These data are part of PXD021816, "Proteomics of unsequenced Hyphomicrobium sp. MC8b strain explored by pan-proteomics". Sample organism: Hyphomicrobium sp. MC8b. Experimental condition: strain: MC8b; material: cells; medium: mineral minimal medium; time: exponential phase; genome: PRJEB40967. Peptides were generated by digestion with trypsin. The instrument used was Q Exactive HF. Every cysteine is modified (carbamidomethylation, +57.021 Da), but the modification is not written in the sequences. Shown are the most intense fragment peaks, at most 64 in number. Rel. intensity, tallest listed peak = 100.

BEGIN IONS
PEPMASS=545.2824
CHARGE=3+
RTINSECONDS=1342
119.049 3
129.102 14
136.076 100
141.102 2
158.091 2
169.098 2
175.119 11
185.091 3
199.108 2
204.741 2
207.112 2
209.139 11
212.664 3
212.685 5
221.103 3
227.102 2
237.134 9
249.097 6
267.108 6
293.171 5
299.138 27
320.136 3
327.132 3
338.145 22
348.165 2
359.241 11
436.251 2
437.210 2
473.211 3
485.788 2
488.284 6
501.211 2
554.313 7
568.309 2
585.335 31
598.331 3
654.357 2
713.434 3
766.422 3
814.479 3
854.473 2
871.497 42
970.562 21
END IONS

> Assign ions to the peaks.
mz,ion
175.119,y(1)
359.241,y(3)
488.284,y(4)
585.335,y(5)
293.171,y(5)^2
713.434,y(6)
814.479,y(7)
871.497,y(8)
436.251,y(8)^2
970.562,y(9)
485.788,y(9)^2
554.313,y(10)^2
654.357,y(12)^2
327.132,b(2)
158.091,y(1)-NH3
568.309,y(5)-NH3
854.473,y(8)-NH3
299.138,a(2)
199.108,int. PE-CO
209.139,int. HV-CO
227.102,int. PE
237.134,int. HV
249.097,int. EH-H2O
267.108,int. EH
320.136,int. AEH-H2O
338.145,int. AEH
501.211,int. YAEH
136.076,imm(Y)

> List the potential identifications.
YYAEHVGTKPEIAR (0.99)